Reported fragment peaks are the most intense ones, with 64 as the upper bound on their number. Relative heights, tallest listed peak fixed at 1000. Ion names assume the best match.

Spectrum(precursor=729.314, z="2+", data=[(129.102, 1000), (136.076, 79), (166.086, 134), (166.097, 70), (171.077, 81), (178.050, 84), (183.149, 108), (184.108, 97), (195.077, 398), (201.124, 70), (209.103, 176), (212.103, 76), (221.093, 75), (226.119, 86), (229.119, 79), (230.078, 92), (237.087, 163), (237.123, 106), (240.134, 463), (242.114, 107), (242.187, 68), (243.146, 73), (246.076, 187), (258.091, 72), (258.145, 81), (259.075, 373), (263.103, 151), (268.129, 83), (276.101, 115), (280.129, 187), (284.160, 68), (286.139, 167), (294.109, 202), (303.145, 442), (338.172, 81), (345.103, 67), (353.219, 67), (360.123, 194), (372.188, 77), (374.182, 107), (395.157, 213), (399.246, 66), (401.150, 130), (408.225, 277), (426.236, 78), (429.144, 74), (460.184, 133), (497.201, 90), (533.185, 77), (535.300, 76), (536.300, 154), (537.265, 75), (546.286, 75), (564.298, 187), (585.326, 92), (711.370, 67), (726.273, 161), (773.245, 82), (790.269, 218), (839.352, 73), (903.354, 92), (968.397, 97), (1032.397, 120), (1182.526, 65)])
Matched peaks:
* 166.086 = y1
* 280.129 = y2
* 408.225 = y3
* 537.265 = y4
* 1182.526 = y10
* 276.101 = b2
* 263.103 = y2-17
* 212.103 = b2-64
* 258.091 = b2-18
* 259.075 = b2-17
* 360.123 = b3-17
* 790.269 = b7-18
* 903.354 = b8-18
* 1032.397 = b9-18
* 345.103 = internal DND
* 372.188 = internal EKN
Rank 1: QM[+15.9949]TSDNDLEKNF
Match confidence: 90%
Alternatives: n/a
Formula: C59H92N16O25S; Monoisotopic mass: 1456.6140 Da; Share of listed intensity explained: 25%; Bond coverage: 5 of 11; Measured neutral mass: 1456.613 Da; Specificity: one end was not made by the enzyme; Stretches of unproven order: Q1-M2, T3-L8

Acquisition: In terms of species, the sample is from Caenorhabditis elegans. Sample conditions: strain: syp-4::ha(ie29); gfp::cosa-1(meIs8); genotype: HA-tagged SYP-4, GFP-tagged COSA-1; material: meiotic nuclei from germline; time: young adult (48 hours after L1); medium: peptone-enriched nematode growth medium with E. coli OP50; treatment: bait: anti-HA antibody (SYP-4::HA); extract: anti-HA immunoprecipitation, in-gel digestion. Digestion protease: chymotrypsin.